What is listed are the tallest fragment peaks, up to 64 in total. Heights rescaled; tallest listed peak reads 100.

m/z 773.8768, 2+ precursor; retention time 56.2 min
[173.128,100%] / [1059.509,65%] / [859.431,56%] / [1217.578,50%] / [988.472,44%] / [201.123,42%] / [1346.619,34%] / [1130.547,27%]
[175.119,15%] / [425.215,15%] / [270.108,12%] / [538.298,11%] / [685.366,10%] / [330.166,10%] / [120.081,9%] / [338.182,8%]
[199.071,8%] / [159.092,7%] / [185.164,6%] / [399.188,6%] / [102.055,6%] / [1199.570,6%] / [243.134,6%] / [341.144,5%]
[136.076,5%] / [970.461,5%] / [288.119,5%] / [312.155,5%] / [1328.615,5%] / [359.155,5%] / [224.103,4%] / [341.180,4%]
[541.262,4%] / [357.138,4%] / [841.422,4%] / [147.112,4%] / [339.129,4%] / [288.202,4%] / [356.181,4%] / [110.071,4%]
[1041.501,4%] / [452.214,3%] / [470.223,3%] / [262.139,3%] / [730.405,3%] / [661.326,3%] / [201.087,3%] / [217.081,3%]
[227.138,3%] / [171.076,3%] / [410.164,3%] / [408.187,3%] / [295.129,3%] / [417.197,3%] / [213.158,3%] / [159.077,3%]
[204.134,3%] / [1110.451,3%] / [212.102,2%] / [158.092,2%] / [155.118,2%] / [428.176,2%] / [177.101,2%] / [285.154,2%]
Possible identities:
* SIESAAESSFLSYR [0.99]
Mods: none | Formula: C67H103N17O25 | Calculated monoisotopic mass: 1545.7311 Da | Precursor error: +5.1 ppm | Bonds covered: 11 of 13 | Taxon: Homo sapiens | Precursor neutral mass: 1545.739 Da | Residues whose order the peaks leave open: S1-I2
What each peak is:
[173.128,100%] a2 / [1059.509,65%] y9 / [859.431,56%] y7 / [1217.578,50%] y11 / [988.472,44%] y8 / [201.123,42%] b2 / [1346.619,34%] y12 / [1130.547,27%] y10
[175.119,15%] y1 / [425.215,15%] y3 / [270.108,12%] int(ESA-H2O) / [538.298,11%] y4 / [685.366,10%] y5 / [330.166,10%] b3 / [120.081,9%] Imm-F / [338.182,8%] y2
[199.071,8%] int(ES-H2O) / [159.092,7%] unassigned / [185.164,6%] unassigned / [399.188,6%] b4-H2O / [102.055,6%] Imm-E / [1199.570,6%] y11-H2O / [243.134,6%] int(IE) / [341.144,5%] unassigned
[136.076,5%] Imm-Y / [970.461,5%] y8-H2O / [288.119,5%] int(ESA) / [312.155,5%] b3-H2O / [1328.615,5%] y12-H2O / [359.155,5%] int(ESAA) / [224.103,4%] unassigned / [341.180,4%] unassigned
[541.262,4%] b6-H2O / [357.138,4%] unassigned / [841.422,4%] y7-H2O / [147.112,4%] unassigned / [339.129,4%] unassigned / [288.202,4%] unassigned / [356.181,4%] unassigned / [110.071,4%] unassigned
[1041.501,4%] y9-H2O / [452.214,3%] unassigned / [470.223,3%] b5-H2O / [262.139,3%] unassigned / [730.405,3%] unassigned / [661.326,3%] unassigned / [201.087,3%] int(AE) / [217.081,3%] int(ES)
[227.138,3%] unassigned / [171.076,3%] unassigned / [410.164,3%] unassigned / [408.187,3%] y3-NH3 / [295.129,3%] unassigned / [417.197,3%] b4 / [213.158,3%] unassigned / [159.077,3%] int(SA)
[204.134,3%] unassigned / [1110.451,3%] unassigned / [212.102,2%] unassigned / [158.092,2%] y1-NH3 / [155.118,2%] unassigned / [428.176,2%] unassigned / [177.101,2%] unassigned / [285.154,2%] unassigned

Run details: The sample was sourced from Homo sapiens. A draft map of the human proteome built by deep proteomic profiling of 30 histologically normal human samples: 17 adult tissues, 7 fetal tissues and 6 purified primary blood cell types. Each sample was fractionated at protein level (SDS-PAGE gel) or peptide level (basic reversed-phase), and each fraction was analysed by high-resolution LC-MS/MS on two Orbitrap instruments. Recorded for this sample: clinical group: histologically normal; time: adult; material: lung; extract: basic reversed-phase peptide fractionation; method: basic reversed-phase fractionation, LTQ Orbitrap Velos; fraction: 09. The spectra were recorded with HCD fragmentation.